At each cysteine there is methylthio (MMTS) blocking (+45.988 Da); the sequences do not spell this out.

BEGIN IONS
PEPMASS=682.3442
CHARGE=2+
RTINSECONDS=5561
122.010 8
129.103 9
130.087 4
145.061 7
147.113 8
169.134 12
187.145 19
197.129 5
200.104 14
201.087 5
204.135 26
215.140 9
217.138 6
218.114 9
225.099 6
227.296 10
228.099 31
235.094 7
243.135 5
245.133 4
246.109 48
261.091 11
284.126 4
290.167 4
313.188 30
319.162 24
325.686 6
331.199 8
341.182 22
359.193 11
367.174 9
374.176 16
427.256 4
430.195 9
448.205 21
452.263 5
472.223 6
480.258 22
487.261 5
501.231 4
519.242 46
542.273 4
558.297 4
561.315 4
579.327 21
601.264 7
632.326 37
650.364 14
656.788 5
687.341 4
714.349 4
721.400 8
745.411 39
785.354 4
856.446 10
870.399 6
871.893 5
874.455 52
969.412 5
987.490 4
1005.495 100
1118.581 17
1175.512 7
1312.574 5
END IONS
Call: SGTIMELLAEDGK, 99%
Precursor mass error: +2.8 ppm
Share of listed intensity explained: 74%
Backbone bonds with an ion: 11 of 12
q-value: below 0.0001
Identified fragments: [(129.10, "y1-H2O"), (130.09, "y1-NH3"), (145.06, "b2"), (147.11, "y1"), (187.15, "internal TI-CO"), (197.13, "internal TI-H2O"), (201.09, "internal AE"), (204.14, "y2"), (215.14, "internal TI"), (217.14, "internal IM-CO"), (218.11, "a3"), (228.10, "b3-H2O"), (243.14, "internal EL"), (245.13, "internal IM"), (246.11, "b3"), (261.09, "internal ME"), (319.16, "y3"), (331.20, "a4"), (341.18, "b4-H2O"), (359.19, "b4"), (374.18, "internal IME"), (427.26, "internal ELLA"), (430.20, "y4-H2O"), (448.21, "y4"), (472.22, "b5-H2O"), (487.26, "internal IMEL"), (501.23, "y5-H2O"), (519.24, "y5"), (601.26, "b6-H2O"), (632.33, "y6"), (714.35, "b7-H2O"), (745.41, "y7"), (856.45, "y8-H2O"), (874.46, "y8"), (987.49, "y9-H2O"), (1005.50, "y9"), (1118.58, "y10")]

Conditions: Source organism: Arabidopsis thaliana. Experimental condition: strain: Col-0; material: seedlings, 7-day-old; extract: streptavidin pull-down of biotinylated proteins, on-bead trypsin digest. Proteins were digested with trypsin. Mass spectrometer: Orbitrap Exploris 480. Fragmentation method: HCD.